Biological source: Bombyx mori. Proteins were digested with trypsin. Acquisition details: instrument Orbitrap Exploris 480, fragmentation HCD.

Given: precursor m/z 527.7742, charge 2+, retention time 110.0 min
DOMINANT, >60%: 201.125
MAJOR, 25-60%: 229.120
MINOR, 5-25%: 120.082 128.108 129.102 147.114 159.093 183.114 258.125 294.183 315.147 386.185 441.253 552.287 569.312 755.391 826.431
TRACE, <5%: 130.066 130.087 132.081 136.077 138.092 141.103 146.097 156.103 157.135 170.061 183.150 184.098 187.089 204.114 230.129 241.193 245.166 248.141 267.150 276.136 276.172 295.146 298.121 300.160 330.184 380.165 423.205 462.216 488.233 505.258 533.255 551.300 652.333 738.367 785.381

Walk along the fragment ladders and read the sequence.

Precursor m/z 527.7742 at 2+ works out to 1053.534 Da neutral mass.

y-ion series, C-terminus onward, starting at 19.018 (water plus a proton):
y1 147.114: +128.096 = K
y2 294.183: +147.069 = F
y3 441.253: +147.070 = F
y4 569.312: +128.059 = Q
y5 755.391: +186.079 = W
y6 826.431: +71.040 = A
Difference between MH+ and the last y ion: 228.11 = possibly D + L/I, or E + V, or M + P

From the N-terminus, the b series, with one proton (1.007) as its origin:
b2 229.120: +228.113 = possibly D + L/I, or E + V, or M + P
b3 300.160: +71.040 = A

That gives {228.113}AWQFFK; these steps do not settle the rest.

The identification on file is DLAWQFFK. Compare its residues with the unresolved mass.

228.113 = DL (calculated 228.111)
The whole peptide comes to 1053.528 Da, against 1053.534 measured.

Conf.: 0.99
Fragment ions: {"120.08": "immonium F", "129.10": "y1-H2O+", "130.09": "y1-NH3+", "147.11": "y1+", "159.09": "immonium W", "201.13": "a2+", "229.12": "b2+", "230.13": "internal-AW-CO", "248.14": "internal-QF-CO", "258.13": "internal-AW", "267.15": "internal-FF-CO", "276.14": "internal-QF", "276.17": "y2-H2O+", "294.18": "y2+", "295.15": "internal-FF", "300.16": "b3+", "315.15": "internal-WQ", "386.19": "internal-AWQ", "423.21": "internal-QFF", "441.25": "y3+", "462.22": "internal-WQF", "533.26": "internal-AWQF", "551.30": "y4-H2O+", "552.29": "y4-NH3+", "569.31": "y4+", "738.37": "y5-NH3+", "755.39": "y5+", "826.43": "y6+"}